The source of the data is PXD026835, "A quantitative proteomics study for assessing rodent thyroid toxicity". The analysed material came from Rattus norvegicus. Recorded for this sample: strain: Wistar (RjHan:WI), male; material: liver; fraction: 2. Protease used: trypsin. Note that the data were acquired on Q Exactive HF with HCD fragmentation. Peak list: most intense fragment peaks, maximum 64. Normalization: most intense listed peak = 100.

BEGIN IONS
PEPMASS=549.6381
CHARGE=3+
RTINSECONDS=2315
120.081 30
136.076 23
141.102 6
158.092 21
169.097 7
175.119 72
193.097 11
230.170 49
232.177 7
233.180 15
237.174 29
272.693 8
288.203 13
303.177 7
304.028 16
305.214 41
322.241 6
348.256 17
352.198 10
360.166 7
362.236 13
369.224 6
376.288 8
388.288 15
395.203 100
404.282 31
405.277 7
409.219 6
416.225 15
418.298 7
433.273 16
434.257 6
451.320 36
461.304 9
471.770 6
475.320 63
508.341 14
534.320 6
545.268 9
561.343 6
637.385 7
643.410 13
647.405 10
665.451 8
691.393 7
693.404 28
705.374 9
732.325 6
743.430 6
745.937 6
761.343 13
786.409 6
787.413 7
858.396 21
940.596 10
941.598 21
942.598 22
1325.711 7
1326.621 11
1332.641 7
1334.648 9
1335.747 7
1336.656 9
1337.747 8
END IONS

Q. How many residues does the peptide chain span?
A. Peptide length = 9 residues.

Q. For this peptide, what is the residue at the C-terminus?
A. That is arginine (R).

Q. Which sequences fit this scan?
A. [TMTpro]-GVEDK[TMTpro]DGYR (confidence 99%)

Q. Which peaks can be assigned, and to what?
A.
136.08: imm(Y)
158.09: y1-NH3
175.12: y1
305.21: intact tag
362.24: b1
395.20: y3
461.30: b2
471.77: y5^2+
705.37: b4

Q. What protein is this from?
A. Complement C4 (C4, P08649), residues 1598 to 1606; the same sequence is also encoded elsewhere (other genes: 3).